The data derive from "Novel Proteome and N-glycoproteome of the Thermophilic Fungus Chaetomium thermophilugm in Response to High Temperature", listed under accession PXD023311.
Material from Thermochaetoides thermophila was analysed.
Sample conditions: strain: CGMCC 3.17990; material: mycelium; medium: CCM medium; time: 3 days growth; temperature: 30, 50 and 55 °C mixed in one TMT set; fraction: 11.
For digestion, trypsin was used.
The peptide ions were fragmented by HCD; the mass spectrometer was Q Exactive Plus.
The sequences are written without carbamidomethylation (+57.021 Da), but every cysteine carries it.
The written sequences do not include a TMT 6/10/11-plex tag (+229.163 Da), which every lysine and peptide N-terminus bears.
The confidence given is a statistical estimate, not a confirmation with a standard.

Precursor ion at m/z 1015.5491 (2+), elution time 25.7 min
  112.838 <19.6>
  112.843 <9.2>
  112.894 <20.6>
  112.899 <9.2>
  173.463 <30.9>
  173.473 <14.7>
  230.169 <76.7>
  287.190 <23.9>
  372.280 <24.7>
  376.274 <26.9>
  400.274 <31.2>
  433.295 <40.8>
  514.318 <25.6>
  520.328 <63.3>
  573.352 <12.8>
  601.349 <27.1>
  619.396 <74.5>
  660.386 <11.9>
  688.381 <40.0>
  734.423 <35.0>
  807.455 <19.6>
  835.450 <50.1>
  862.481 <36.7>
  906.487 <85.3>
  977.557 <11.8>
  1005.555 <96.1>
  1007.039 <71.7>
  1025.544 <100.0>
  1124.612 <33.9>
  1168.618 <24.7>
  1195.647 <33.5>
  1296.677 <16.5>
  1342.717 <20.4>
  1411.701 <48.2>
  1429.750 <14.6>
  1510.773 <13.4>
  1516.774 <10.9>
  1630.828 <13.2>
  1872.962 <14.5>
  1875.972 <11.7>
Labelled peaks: 376.274 y_1, 433.295 y_2, 520.328 y_3, 619.396 y_4, 734.423 y_5, 862.481 y_6, 1025.544 y_7, 1124.612 y_8, 1195.647 y_9, 1342.717 y_10, 1429.750 y_11, 1516.774 y_12, 1630.828 y_13, 287.190 b_1, 400.274 b_2, 514.318 b_3, 601.349 b_4, 688.381 b_5, 835.450 b_6, 906.487 b_7, 1005.555 b_8, 1168.618 b_9, 1296.677 b_10, 1411.701 b_11, 1510.773 b_12, 372.280 a_2, 573.352 a_4, 660.386 a_5, 807.455 a_6, 977.557 a_8, 1007.039 precursor-17(2+), 230.169 intact tag
Possible sequences:
1. GINSSFAVYQDVSGK - 0.99
Monoisotopic mass: 2029.0886 Da; Precursor mass error: -2.4 ppm; Bonds covered: 14 of 14; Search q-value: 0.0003; Source protein: Ketol-acid reductoisomerase, mitochondrial (CTHT_0051680, G0SDG3); Residues: 221-235; Protein's organism: Chaetomium thermophilum